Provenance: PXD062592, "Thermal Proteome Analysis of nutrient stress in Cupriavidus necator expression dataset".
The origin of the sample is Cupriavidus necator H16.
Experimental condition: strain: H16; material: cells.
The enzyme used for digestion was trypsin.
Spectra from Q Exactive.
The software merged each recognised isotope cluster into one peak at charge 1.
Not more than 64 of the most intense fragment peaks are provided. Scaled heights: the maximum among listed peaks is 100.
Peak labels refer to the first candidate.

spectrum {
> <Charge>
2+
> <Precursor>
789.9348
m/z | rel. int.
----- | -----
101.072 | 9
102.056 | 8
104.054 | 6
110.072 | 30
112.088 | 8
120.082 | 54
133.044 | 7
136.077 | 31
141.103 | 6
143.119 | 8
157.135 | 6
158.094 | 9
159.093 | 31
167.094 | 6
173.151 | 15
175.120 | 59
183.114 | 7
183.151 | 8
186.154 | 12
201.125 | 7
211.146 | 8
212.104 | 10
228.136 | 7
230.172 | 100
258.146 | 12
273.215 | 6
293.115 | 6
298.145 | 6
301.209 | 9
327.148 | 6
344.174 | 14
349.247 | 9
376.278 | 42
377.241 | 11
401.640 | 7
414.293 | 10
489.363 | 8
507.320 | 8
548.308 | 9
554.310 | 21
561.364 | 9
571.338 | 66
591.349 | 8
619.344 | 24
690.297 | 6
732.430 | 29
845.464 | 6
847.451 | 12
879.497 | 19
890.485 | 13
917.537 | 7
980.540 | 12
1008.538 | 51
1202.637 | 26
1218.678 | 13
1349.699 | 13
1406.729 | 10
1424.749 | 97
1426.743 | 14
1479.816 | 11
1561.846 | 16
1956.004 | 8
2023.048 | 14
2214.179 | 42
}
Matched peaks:
Imm-E	102.056
Imm-R-NH3	112.088
Imm-F	120.082
y1-NH3+	158.094
Imm-W	159.093
y1+	175.120
tag ion	230.172
y2-NH3+	344.174
a1+	349.247
b1+	377.241
b3+	548.308
y4-NH3+	554.310
y4+	571.338
a4+	591.349
b4+	619.344
b5+	732.430
y6+	847.451
b6+	879.497
a7+	980.540
b7+	1008.538
y10+	1202.637
b9+	1218.678
Candidate: [TMT6plex]-FGNALFEPLWR (confident)
Modified residues: a TMT 6/10/11-plex tag on the N-terminus
Molecular formula: C74[13C]4H112N17[15N]O17
Monoisotopic mass: 1577.8557 Da
Mass error: -0.4 ppm
Share of listed intensity explained: 51%
Bond coverage: 8 of 10
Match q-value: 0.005
Protein: Glucose-6-phosphate 1-dehydrogenase (zwf3, Q0JY26)
Protein positions: 189-199
Taxon: Cupriavidus necator
Residues whose order the peaks leave open: G2-N3, P8-L9